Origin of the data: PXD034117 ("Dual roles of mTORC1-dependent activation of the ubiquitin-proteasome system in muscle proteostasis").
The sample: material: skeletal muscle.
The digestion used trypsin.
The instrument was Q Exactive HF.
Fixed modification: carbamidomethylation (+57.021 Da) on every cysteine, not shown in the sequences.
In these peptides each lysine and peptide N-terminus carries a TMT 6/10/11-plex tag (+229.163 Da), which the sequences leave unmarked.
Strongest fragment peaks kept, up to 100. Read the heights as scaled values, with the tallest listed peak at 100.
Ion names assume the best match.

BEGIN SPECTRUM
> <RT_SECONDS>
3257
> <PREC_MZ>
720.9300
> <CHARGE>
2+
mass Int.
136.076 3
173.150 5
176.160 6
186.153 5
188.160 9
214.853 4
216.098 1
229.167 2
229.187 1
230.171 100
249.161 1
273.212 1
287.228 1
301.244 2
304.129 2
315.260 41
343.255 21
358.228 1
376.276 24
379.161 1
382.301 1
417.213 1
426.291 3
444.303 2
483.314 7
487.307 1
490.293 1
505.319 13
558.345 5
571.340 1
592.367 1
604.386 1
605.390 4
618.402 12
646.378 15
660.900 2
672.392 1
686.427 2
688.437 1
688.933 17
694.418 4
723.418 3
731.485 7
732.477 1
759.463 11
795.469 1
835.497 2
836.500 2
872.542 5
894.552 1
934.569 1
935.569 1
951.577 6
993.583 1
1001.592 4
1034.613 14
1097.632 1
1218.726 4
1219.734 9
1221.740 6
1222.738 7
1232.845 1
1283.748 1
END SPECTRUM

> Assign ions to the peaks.
376.28,y1+
505.32,y2+
618.40,y3+
731.49,y4+
894.55,y5+
951.58,y6+
343.26,b1+
490.29,b2+
487.31,y2-H2O+
1034.61,y7-CH4SO+
426.29,b2-CH4SO+
483.31,b3-CH4SO+
646.38,b4-CH4SO+
759.46,b5-CH4SO+
872.54,b6-CH4SO+
1001.59,b7-CH4SO+
315.26,a1+
688.93,prec-CH4SO++
136.08,imm Y
230.17,cleaved tag

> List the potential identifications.
IM(+15.99)GYIIEK
Probability: 90%

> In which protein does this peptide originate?
Titin (Ttn, A2ASS6), residues 16400 to 16407.

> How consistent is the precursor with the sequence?
Calculated m/z: 720.9305; error: -0.6 ppm.

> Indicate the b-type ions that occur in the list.
b1 and b2.

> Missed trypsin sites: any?
None present.